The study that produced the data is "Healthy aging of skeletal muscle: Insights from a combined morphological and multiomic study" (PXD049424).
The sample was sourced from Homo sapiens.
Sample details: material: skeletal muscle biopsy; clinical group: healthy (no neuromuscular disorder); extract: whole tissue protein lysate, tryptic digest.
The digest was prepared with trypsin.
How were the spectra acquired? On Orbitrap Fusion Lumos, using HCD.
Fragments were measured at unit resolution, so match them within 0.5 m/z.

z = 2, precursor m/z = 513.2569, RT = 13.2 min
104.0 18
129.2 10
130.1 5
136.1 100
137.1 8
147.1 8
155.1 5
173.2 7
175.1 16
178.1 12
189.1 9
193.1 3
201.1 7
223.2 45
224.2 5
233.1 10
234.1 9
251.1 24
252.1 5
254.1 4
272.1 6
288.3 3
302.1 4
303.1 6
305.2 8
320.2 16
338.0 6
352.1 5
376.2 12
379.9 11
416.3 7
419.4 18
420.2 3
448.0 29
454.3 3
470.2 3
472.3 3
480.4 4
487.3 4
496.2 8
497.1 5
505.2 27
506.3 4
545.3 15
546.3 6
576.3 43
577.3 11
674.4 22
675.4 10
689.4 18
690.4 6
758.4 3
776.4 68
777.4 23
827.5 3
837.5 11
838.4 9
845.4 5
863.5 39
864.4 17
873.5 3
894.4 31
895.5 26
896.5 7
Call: MGYEELKR, probability 99%
Mass error: -1.9 ppm; Share of listed intensity explained: 32%; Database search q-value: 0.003
Labelled peaks:
  175.1 y1
  303.1 y2
  416.3 y3
  545.3 y4
  674.4 y5
  837.5 y6
  419.4 y6²⁺
  894.4 y7
  448.0 y7²⁺
  189.1 b2
  352.1 b3
  136.1 Imm-Y
  546.3 y4+i
  675.4 y5+i